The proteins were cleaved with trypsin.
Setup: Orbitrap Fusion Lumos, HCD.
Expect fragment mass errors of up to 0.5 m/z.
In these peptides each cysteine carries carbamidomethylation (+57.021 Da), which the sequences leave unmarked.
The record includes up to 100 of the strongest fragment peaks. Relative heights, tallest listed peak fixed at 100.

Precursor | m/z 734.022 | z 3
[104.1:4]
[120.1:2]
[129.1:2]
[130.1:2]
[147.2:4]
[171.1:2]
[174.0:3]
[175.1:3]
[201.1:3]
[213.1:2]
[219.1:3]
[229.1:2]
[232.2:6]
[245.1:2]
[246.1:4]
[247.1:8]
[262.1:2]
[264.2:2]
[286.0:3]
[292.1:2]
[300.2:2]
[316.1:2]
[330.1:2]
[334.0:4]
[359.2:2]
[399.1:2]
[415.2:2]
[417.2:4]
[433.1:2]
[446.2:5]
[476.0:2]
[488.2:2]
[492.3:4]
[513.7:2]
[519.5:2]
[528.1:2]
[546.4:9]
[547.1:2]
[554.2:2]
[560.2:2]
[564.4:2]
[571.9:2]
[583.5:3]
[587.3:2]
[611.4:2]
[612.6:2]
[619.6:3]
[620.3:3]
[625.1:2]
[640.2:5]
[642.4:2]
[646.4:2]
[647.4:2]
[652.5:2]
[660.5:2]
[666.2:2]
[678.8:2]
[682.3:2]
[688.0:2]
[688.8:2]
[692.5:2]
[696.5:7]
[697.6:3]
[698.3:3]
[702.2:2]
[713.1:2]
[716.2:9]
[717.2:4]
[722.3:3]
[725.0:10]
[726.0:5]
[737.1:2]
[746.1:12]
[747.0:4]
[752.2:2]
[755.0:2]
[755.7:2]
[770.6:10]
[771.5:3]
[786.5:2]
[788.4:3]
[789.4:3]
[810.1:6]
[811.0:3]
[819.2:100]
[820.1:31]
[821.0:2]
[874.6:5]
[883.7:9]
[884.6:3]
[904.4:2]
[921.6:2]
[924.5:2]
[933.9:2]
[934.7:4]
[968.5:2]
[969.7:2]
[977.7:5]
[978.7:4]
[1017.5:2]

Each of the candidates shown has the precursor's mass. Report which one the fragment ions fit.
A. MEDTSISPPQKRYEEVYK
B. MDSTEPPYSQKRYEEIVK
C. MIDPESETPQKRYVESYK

B, i.e. MDSTEPPYSQKRYEEIVK. Matches among the b and y ions: 4 for A, 16 for B and 5 for C.

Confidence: 0.99
Matched peaks: 147.2 y1, 246.1 y2, 488.2 y4, 770.6 y12++, 819.2 y13++, 546.4 y13+++, 883.7 y14++, 247.1 b2, 334.0 b3, 129.1 y1-H2O, 219.1 a2